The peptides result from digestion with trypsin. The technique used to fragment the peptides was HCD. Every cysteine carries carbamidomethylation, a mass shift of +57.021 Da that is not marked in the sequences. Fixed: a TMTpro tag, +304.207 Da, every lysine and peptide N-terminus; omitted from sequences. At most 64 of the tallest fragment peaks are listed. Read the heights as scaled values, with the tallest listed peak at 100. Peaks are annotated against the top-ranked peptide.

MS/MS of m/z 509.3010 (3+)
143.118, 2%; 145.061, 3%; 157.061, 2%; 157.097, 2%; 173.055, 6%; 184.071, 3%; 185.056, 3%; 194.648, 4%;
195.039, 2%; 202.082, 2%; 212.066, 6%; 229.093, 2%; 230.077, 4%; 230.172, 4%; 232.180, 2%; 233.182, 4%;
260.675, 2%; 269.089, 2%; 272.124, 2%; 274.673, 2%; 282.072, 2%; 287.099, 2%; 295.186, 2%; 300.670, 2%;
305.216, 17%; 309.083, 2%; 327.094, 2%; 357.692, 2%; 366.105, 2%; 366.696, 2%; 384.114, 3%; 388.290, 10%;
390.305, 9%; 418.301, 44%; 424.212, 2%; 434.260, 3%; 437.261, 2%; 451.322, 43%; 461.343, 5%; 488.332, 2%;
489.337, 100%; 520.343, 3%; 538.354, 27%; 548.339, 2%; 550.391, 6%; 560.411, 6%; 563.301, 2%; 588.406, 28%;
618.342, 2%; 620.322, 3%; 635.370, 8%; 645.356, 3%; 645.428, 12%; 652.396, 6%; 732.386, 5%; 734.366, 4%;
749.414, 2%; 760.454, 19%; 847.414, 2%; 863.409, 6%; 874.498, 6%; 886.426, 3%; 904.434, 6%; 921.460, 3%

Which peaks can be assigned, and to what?
y1 (451.322), y2 (538.354), y3 (652.396), b1 (418.301), b2 (489.337), b3 (588.406), b4 (645.428), b5 (760.454), b6 (874.498), y2-H2O (520.343), y2-H2O++ (260.675), y3-NH3 (635.370), y4-NH3 (749.414), y6-NH3 (921.460), a1 (390.305), a2 (461.343), a3 (560.411), int. GD-CO (145.061), int. VG (157.097), int. GD (173.055), int. NS-H2O (184.071), int. NS (202.082), int. NN (229.093), int. DN (230.077), int. VGD (272.124), int. GDN (287.099), intact tag (305.216)

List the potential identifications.
LAVGDNNSK [0.99]

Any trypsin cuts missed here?
Missed cleavages: none.